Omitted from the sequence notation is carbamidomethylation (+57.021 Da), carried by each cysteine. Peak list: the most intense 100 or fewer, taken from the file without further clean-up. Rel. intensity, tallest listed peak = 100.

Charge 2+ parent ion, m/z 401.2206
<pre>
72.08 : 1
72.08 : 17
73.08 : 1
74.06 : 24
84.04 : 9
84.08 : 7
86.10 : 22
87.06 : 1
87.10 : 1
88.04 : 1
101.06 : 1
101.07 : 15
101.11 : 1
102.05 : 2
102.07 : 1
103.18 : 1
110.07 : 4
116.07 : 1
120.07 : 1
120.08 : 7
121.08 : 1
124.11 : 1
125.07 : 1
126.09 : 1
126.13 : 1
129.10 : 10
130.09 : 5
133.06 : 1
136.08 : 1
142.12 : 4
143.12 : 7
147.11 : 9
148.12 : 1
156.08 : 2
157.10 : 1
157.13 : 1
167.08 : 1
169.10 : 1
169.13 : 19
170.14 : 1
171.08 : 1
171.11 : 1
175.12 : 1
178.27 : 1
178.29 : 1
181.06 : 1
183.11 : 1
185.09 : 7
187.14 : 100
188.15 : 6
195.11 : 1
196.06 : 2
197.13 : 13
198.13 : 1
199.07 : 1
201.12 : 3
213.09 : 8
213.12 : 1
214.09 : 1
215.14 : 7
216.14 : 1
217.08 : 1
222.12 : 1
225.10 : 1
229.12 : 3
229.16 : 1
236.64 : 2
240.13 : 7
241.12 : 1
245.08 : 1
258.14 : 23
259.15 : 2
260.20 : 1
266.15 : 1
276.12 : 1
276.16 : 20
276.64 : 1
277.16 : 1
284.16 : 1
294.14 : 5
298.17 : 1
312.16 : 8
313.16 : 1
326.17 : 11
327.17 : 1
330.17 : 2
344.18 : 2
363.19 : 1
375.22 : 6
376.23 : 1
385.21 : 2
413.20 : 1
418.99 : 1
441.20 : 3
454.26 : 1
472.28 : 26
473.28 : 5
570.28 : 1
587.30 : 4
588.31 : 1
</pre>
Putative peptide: TLDPVEK (confidence 0.98)
Elemental formula: C35H60N8O13
Theoretical neutral mass: 800.4280 Da
Precursor mass error: -1.7 ppm
Matched intensity: 77%
Cleavages seen: 5 of 6
Precursor neutral mass: 800.427 Da
Stretches of unproven order: T1-L2
Peak annotations:
immonium V	72.08
immonium V 13C	73.08
a1	74.06
immonium E-H2O	84.04
immonium K-NH3	84.08
immonium L/I	86.10
immonium L/I 13C	87.10
immonium D	88.04
immonium K	101.11
immonium E	102.05
y1-H2O	129.10
y1-NH3	130.09
y1	147.11
y1 13C	148.12
int. DP-CO	185.09
a2	187.14
a2 13C	188.15
b2-H2O	197.13
b2-H2O 13C	198.13
int. LD-CO	201.12
int. DP	213.09
int. DP 13C	214.09
b2	215.14
int. LD	229.12
y4++	236.64
y2-H2O	258.14
y2-H2O 13C	259.15
y2	276.16
y2 13C	277.16
b3-H2O	312.16
b3-H2O 13C	313.16
int. LDP	326.17
int. LDP 13C	327.17
b3	330.17
y3	375.22
y3 13C	376.23
int. DPVE	441.20
y4-H2O	454.26
y4	472.28
y4 13C	473.28
y5-NH3	570.28
y5	587.30
y5 13C	588.31

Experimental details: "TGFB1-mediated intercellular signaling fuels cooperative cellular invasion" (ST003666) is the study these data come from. Source organism: Homo sapiens. Experimental condition: material: conditioned medium; strain: follower subpopulation. The proteins were cleaved with trypsin. Acquired on Thermo Orbitrap Fusion Lumos Tribrid with HCD.